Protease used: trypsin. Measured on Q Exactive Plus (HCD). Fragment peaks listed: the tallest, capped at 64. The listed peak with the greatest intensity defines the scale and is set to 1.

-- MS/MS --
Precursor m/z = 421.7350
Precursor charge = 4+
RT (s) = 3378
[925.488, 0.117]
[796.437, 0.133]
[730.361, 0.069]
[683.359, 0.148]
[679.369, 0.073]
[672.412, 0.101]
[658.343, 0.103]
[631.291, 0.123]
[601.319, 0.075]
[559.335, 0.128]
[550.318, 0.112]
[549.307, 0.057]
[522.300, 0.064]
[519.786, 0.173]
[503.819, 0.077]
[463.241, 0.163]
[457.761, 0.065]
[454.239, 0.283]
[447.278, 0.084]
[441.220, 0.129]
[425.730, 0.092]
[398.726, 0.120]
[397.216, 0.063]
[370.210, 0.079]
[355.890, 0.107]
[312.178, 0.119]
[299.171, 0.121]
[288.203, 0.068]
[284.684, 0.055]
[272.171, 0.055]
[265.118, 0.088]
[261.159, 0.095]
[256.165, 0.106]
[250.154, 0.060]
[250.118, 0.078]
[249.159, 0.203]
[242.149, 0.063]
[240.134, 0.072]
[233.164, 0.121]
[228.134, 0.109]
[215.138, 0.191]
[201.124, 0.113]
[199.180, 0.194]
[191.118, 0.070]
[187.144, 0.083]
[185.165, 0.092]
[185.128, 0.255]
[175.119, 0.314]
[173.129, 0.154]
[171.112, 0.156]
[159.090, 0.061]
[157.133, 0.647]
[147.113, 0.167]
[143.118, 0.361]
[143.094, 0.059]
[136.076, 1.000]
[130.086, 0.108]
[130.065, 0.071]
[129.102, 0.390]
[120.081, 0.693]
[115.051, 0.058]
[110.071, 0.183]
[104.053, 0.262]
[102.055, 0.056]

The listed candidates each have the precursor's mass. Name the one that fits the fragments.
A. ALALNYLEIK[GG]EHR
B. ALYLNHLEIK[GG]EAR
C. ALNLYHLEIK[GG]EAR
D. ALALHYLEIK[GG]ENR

The answer is A. Matched b and y ion counts: 13 for A, 2 for B, 3 for C and 4 for D.

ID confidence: very high, 99%
Interpreted peaks:
- y1, 175.119
- y2, 312.178
- y3, 441.220
- y4, 683.359
- y5, 796.437
- y5++, 398.726
- y6, 925.488
- y6++, 463.241
- y7++, 519.786
- y8++, 601.319
- y9++, 658.343
- b2, 185.128
- b3, 256.165
- y6-H2O++, 454.239
- a2, 157.133
- int(LN), 228.134
- int(ALN), 299.171
- imm E, 102.055
- imm H, 110.071
- imm Y, 136.076